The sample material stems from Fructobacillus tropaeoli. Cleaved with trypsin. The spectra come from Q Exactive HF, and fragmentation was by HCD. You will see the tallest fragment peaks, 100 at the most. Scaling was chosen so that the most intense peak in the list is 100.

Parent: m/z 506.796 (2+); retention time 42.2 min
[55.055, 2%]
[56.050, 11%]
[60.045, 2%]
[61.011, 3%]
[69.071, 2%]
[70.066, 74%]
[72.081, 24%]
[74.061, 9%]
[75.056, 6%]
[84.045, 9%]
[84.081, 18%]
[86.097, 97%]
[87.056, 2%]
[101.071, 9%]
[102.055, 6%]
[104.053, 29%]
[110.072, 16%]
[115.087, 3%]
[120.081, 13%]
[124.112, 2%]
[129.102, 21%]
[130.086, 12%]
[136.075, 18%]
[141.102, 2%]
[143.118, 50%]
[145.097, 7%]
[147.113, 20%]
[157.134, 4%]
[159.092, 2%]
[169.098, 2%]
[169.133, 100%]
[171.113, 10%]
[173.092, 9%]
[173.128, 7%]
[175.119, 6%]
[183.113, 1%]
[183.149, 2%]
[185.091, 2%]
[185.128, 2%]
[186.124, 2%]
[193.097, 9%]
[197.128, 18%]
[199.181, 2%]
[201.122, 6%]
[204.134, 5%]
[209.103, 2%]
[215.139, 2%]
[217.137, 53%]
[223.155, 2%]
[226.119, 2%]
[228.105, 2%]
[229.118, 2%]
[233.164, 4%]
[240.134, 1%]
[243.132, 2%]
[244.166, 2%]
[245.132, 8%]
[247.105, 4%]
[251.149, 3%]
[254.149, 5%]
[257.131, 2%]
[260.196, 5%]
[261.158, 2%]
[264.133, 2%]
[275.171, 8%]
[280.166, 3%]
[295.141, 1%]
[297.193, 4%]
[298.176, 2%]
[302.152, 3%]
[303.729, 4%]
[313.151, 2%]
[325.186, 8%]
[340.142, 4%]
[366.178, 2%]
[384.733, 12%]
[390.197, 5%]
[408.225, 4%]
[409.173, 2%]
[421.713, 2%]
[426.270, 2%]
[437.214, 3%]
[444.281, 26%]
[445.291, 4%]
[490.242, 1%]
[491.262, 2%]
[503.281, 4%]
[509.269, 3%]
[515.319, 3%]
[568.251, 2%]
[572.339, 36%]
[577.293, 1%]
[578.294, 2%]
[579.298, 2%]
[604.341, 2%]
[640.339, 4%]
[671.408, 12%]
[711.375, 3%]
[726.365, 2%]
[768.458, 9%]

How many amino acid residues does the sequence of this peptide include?
A total of 10 residues.

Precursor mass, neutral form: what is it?
Subtract 1.00728 from the m/z and multiply the result by 2: 1011.577 Da.

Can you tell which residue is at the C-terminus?
The residue is lysine (K).

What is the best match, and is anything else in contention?
IMPVGAPSIK, 99%

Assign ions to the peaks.
| m/z | ion |
|---|---|
| 60.045 | immonium S |
| 70.066 | immonium P |
| 72.081 | immonium V |
| 84.081 | immonium K-NH3 |
| 86.097 | immonium L/I |
| 104.053 | immonium M |
| 129.102 | y(1)-H2O |
| 130.086 | y(1)-NH3 |
| 141.102 | AP-CO internal |
| 147.113 | y(1) |
| 169.098 | AP internal |
| 169.133 | PV-CO internal |
| 173.128 | SI-CO internal |
| 183.113 | SI-H2O internal |
| 185.091 | PS internal |
| 197.128 | PV internal |
| 201.122 | SI internal |
| 217.137 | a(2) |
| 226.119 | GAP internal |
| 245.132 | b(2) |
| 254.149 | PVG internal |
| 260.196 | y(2) |
| 280.166 | PSI-H2O internal |
| 298.176 | PSI internal |
| 313.151 | GAPS internal |
| 325.186 | PVGA internal |
| 384.733 | y(8)^2+ |
| 426.270 | y(4)-H2O |
| 444.281 | y(4) |
| 509.269 | PVGAPS internal |
| 515.319 | y(5) |
| 572.339 | y(6) |
| 671.408 | y(7) |
| 768.458 | y(8) |

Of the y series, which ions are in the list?
y1, y2, y4, y5, y6, y7 and y8.

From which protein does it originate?
Enolase (eno, A0A3F3HFR4), residues 168 to 177.

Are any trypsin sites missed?
No site was missed.

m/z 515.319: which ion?
m/z 515.319 is assigned as y(5), that is, the last 5 residues (APSIK), charge 1+.